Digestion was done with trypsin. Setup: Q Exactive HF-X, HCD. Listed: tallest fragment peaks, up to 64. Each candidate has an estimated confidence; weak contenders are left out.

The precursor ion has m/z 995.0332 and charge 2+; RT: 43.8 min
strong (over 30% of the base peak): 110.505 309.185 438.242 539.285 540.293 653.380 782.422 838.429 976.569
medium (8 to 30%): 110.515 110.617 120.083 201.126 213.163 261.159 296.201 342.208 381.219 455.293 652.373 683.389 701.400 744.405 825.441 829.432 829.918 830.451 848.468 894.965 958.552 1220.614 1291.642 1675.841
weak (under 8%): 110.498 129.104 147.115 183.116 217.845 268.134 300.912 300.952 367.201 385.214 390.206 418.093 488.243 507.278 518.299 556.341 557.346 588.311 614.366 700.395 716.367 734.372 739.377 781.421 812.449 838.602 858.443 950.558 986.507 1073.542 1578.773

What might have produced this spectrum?
VTIPTSVAFNTNPEKENK
Conf.: 99%
Competing matches: none close

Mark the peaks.
120.08 [imm F]; 129.10 [y1-18]; 147.12 [y1]; 183.12 [b2-18]; 201.13 [b2]; 261.16 [y2]; 296.20 [b3-18]; 385.21 [internal-PTSV]; 390.21 [y3]; 518.30 [y4]; 739.38 [y13^2]; 744.41 [y6]; 829.43 [y15-18^2]; 829.92 [y15-17^2]; 838.43 [y15^2]; 858.44 [y7]; 894.97 [y16^2]; 986.51 [p-17^2]; 1073.54 [y9]; 1220.61 [y10]; 1291.64 [y11]; 1675.84 [y15]

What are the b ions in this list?
b2.

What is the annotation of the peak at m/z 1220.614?
It is y10 at m/z 1220.614: the last 10 residues (FNTNPEKENK), charge 1+.

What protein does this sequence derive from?
Cell surface protein (CKN69_00670, A0A2R7ZYY7, Carnobacterium divergens), residues 79 to 96.

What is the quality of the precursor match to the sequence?
Calculated m/z: 995.0180; error: +15.3 ppm.